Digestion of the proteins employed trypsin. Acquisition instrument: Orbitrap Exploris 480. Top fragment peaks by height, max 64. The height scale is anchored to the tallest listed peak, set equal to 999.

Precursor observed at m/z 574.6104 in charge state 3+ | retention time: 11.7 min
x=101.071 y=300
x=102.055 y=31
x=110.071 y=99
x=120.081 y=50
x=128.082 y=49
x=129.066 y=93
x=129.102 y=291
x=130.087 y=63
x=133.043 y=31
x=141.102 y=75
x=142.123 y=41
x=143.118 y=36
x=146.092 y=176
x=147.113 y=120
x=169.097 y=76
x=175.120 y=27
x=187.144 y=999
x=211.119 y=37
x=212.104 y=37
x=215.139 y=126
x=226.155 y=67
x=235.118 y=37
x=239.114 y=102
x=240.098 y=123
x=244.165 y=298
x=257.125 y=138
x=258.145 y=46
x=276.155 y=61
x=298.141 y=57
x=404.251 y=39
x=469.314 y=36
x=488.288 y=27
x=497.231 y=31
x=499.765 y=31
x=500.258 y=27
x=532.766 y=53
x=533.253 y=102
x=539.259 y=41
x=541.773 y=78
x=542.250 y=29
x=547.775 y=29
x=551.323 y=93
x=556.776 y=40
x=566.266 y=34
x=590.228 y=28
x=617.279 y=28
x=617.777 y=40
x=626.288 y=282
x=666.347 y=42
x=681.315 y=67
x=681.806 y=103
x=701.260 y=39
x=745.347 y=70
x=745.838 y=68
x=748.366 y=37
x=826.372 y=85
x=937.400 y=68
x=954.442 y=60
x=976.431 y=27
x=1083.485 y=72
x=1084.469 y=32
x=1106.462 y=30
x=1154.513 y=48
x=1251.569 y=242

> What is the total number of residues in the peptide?
The peptide has 14 residues.

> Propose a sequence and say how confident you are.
{"TIQQPAEQC[+57.0215]DFKEK": "very strong, 99%"}

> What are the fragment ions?
147.113 y1, 276.155 y2, 404.251 y3, 551.323 y4, 666.347 y5, 826.372 y6, 954.442 y7, 1083.485 y8, 542.250 y8^2, 1154.513 y9, 1251.569 y10, 626.288 y10^2, 215.139 b2, 129.102 y1-H2O, 130.087 y1-NH3, 258.145 y2-H2O, 937.400 y7-NH3, 617.279 y10-H2O^2, 617.777 y10-NH3^2, 681.315 y11-H2O^2, 681.806 y11-NH3^2, 745.347 y12-H2O^2, 745.838 y12-NH3^2, 187.144 a2, 141.102 int. PA-CO, 169.097 int. PA, 257.125 int. QQ, 298.141 int. PAE, 701.260 int. PAEQC[+57.0215]D, 101.071 Q immonium, 102.055 E immonium, 120.081 F immonium, 133.043 C(cam) immonium

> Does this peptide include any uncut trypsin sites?
1 missed: after K12.

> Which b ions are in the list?
b2.

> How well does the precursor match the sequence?
Computed m/z 574.6103, giving +0.2 ppm error.